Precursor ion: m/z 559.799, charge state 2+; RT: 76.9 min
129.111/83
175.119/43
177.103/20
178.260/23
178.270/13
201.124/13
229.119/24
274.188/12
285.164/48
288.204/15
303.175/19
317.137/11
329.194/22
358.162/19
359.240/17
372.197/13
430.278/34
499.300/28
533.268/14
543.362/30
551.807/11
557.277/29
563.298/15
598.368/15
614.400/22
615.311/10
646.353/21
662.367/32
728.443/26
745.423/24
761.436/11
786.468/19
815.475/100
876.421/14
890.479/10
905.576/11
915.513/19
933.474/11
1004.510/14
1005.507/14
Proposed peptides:
1) LDEVVQM[Oxidation]IR (confidence 99%)
Modified residues: oxidation on M7
Molecular formula: C47H83N13O16S
Backbone bonds with an ion: 7 of 8
Observed mass: 1117.583 Da
Residues the ladder does not order: Q6-M7
Fragment matches: y1 (175.119); a2 (201.124); b2 (229.119); y2 (288.204); b3 (358.162); y4-CH4SO (499.300); y4 (563.298); y5-CH4SO (598.368); y5 (662.367); y6 (761.436); y7 (890.479); y8 (1005.507)

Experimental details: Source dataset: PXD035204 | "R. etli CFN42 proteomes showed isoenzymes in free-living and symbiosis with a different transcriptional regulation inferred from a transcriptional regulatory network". Material from Rhizobium etli CFN 42 was analysed. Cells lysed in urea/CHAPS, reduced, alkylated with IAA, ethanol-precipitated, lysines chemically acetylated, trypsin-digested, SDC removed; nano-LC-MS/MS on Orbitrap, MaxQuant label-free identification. Conditions of this sample: strain: CFN42; material: free-living cells; setting: free-living culture; time: 6 h growth; medium: minimal medium with ammonium chloride and succinate. Proteins were digested with trypsin. Instrument: LTQ (fragmentation by HCD).